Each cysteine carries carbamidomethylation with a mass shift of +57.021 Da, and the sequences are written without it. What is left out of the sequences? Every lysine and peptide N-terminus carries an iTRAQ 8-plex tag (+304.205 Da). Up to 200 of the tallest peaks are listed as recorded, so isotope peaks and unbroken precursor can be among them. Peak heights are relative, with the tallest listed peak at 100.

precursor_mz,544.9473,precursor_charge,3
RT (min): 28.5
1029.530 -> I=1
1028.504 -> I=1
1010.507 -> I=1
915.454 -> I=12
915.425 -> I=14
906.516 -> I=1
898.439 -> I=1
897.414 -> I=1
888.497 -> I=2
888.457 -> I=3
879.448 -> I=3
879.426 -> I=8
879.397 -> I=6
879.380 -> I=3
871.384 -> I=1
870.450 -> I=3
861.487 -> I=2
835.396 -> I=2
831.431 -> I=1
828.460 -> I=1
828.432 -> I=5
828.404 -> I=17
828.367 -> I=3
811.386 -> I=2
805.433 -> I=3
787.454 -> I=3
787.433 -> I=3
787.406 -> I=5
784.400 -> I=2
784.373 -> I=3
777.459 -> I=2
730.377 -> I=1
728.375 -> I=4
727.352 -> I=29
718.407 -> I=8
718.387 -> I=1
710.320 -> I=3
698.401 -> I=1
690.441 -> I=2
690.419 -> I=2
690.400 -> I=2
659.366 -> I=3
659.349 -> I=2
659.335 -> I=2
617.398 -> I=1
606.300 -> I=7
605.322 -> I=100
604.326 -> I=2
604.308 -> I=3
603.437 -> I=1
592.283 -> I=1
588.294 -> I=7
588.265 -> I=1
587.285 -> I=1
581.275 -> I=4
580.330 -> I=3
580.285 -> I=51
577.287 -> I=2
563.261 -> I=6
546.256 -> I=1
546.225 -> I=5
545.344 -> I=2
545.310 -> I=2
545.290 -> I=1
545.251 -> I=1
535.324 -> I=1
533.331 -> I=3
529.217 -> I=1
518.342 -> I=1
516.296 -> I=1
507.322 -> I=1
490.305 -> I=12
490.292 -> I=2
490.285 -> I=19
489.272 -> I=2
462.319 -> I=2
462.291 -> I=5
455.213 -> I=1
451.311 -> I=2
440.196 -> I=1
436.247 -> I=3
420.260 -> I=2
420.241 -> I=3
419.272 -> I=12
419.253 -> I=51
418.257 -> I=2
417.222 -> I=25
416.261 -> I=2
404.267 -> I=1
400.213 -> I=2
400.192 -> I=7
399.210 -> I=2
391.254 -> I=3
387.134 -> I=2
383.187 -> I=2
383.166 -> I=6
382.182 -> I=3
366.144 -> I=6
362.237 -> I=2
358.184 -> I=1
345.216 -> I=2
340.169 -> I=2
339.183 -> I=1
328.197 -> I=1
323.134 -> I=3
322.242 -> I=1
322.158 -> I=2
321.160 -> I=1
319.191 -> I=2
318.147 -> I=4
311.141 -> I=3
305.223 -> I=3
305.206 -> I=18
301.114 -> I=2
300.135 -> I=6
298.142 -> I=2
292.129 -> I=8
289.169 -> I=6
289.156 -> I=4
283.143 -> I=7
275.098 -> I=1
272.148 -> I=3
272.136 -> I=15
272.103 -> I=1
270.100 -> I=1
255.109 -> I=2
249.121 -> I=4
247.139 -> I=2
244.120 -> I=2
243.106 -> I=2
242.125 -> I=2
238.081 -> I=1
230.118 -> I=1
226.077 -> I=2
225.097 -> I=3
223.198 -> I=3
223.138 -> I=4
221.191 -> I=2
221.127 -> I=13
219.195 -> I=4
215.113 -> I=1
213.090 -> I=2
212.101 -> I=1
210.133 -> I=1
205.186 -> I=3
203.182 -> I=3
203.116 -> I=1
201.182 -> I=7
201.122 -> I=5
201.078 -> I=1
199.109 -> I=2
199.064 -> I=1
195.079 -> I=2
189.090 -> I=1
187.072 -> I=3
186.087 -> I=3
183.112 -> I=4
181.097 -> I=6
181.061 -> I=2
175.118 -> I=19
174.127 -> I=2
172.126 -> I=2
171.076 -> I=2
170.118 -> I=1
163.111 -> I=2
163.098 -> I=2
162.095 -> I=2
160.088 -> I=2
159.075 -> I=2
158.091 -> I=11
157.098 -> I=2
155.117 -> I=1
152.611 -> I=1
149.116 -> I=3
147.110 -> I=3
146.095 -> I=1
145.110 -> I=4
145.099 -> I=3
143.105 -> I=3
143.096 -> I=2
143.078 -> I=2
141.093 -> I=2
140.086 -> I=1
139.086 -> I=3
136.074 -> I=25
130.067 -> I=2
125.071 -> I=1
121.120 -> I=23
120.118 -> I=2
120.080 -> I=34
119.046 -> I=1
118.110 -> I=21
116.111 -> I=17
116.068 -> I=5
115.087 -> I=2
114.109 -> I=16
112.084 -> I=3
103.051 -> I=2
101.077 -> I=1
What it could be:
#1 NADLSTFYQNR [0.99]
Chemical formula: C64[13C]7H109N20[15N]O23
Calculated monoisotopic mass: 1631.8210 Da
Error: -0.6 ppm
Explained intensity: 54%
Bond coverage: 9 of 10
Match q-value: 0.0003
Precursor neutral mass: 1631.820 Da
Residues the ladder does not order: Q9-N10
What each peak is: 114.11 -> reporter ion; 116.11 -> reporter ion; 118.11 -> reporter ion; 120.12 -> reporter ion; 121.12 -> reporter ion; 136.07 -> Y immonium; 158.09 -> y1-NH3; 159.08 -> internal-AD-CO; 175.12 -> y1; 183.11 -> internal-LS-H2O; 187.07 -> internal-AD; 201.12 -> internal-LS; 221.13 -> internal-TF-CO; 249.12 -> internal-TF; 272.14 -> y2-NH3; 283.14 -> internal-FY-CO; 292.13 -> internal-YQ; 311.14 -> internal-FY; 391.25 -> a1; 399.21 -> y3-H2O; 400.19 -> y3-NH3; 417.22 -> y3; 419.25 -> b1; 420.26 -> b1 13C; 462.29 -> a2; 490.29 -> b2; 563.26 -> y4-NH3; 580.29 -> y4; 588.29 -> b3-NH3; 605.32 -> b3; 710.32 -> y5-NH3; 718.41 -> b4; 727.35 -> y5; 787.43 -> b5-H2O; 805.43 -> b5; 811.39 -> y6-NH3; 828.40 -> y6; 888.46 -> b6-H2O; 897.41 -> y7-H2O; 915.43 -> y7; 1010.51 -> y8-H2O; 1028.50 -> y8

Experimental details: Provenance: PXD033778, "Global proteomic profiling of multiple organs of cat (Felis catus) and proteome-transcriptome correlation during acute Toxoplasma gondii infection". Species: Felis catus. The sample: time: 7 days post-infection. Digestion enzyme: trypsin. Data acquired on TripleTOF 5600.